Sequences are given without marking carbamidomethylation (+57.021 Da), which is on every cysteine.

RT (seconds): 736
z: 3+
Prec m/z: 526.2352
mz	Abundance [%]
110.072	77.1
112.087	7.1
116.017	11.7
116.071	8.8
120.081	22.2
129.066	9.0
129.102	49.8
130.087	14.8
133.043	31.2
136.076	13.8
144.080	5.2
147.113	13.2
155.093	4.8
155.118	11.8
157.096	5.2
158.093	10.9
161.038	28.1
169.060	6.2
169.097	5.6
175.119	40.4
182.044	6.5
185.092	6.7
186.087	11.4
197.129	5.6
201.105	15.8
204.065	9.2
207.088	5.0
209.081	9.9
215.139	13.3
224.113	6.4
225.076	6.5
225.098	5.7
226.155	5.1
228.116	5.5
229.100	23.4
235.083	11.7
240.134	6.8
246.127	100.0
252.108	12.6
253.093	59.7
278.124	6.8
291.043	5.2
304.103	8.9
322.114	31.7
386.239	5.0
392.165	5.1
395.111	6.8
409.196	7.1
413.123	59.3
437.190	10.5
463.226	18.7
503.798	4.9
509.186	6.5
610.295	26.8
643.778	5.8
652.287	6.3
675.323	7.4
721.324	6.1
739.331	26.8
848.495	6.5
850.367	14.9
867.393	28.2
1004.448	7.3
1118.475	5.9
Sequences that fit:
1. CIGQNHQEFSSNR	0.99
Modifications: only the fixed ones
Molecular formula: C63H97N23O23S
Theoretical neutral mass: 1575.6848 Da
Share of listed intensity explained: 47%
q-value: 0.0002
Source protein: Ubiquitin carboxyl-terminal hydrolase 14 (UBP14, P38237)
Protein positions: 399-411
Taxon: Saccharomyces cerevisiae
Observed mass: 1575.684 Da
Stretches of unproven order: C1-I2, G3-Q4, S10-N12
Fragment assignments: {"immonium H": 110.072, "immonium R-NH3": 112.087, "immonium F": 120.081, "a(1)": 133.043, "y(1)-NH3": 158.093, "y(1)": 175.119, "GQ internal": 186.087, "NH-CO internal": 224.113, "a(2)": 246.127, "NH internal": 252.108, "GQNH internal": 437.190, "y(4)": 463.226, "y(5)": 610.295, "y(11)-NH3++": 643.778, "y(11)++": 652.287, "y(6)-H2O": 721.324, "y(6)": 739.331, "y(7)-NH3": 850.367, "y(7)": 867.393, "y(8)": 1004.448, "y(9)": 1118.475}

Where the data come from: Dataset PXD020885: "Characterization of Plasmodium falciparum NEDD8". The biological material was derived from Saccharomyces cerevisiae. Anti-HA immunoprecipitation from yeast lysates; eluates run briefly into a 12% SDS-PAGE gel, single band excised, reduced, alkylated and trypsin digested in-gel, C18 ZipTip desalted; LC-MS/MS on a Q Exactive HF with HCD fragmentation. Conditions of this sample: strain: BY4741; material: anti-HA immunoprecipitate of cell lysate; genotype: rub1 deletion expressing HA-tagged P. falciparum NEDD8; treatment: anti-HA immunoprecipitation; medium: YPD; extract: in-gel tryptic digest. Protein cleavage by trypsin. Instrument used: Q Exactive HF. Fragmentation used: HCD.